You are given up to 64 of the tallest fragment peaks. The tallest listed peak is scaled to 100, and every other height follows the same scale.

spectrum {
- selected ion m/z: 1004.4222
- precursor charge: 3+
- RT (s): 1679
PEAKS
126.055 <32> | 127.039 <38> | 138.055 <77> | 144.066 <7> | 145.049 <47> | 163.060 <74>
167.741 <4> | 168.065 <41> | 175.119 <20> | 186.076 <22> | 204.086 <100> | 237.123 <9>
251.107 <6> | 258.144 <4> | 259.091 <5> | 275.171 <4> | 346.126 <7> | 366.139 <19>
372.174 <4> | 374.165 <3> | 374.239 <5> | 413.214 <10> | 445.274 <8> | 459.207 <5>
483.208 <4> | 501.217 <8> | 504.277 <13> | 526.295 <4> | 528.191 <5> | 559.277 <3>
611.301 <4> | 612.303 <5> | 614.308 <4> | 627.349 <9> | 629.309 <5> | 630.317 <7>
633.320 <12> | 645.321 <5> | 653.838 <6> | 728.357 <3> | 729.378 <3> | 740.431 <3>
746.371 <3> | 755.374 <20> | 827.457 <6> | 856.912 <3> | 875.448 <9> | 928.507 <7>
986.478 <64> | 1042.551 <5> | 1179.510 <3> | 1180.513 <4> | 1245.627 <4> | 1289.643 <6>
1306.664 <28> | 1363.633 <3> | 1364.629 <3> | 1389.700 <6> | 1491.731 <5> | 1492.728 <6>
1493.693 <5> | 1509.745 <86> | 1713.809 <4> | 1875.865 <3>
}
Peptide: TYN[+1702.5813]TSITIHEK with an M+2 precursor
Match confidence: 0.90
Formula: C121H197N17O70; Explained intensity: 50%; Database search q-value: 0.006; From protein: Mucin-2 (Fcgbpl1, E9PVG8); Position in protein: 1318-1328; Taxon: Mus musculus
Fragment matches: 138.055 is ox HexNAc fragment; 144.066 is ox HexNAc fragment; 168.065 is ox HexNAc-2H2O; 186.076 is ox HexNAc-H2O; 204.086 is ox HexNAc; 237.123 is a2; 258.144 is y2-18; 366.139 is ox HexHexNAc; 413.214 is y3; 526.295 is y4; 528.191 is ox Hex2HexNAc; 627.349 is y5; 653.838 is Y0^2+; 740.431 is y6; 755.374 is Y1^2+; 827.457 is y7; 856.912 is Y2^2+; 928.507 is y8; 1042.551 is y9; 1306.664 is Y0; 1509.745 is Y1

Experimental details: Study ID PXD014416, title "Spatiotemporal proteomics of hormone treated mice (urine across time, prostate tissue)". Sample: Mus musculus. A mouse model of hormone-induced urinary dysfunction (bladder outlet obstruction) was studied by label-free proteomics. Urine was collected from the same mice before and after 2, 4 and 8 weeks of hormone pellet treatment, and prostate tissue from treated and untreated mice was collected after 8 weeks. Recorded for this sample: material: prostate; treatment: untreated; time: 8 weeks. Proteins were proteolysed with trypsin. Instrument used: Q Exactive. Fragmentation used: HCD.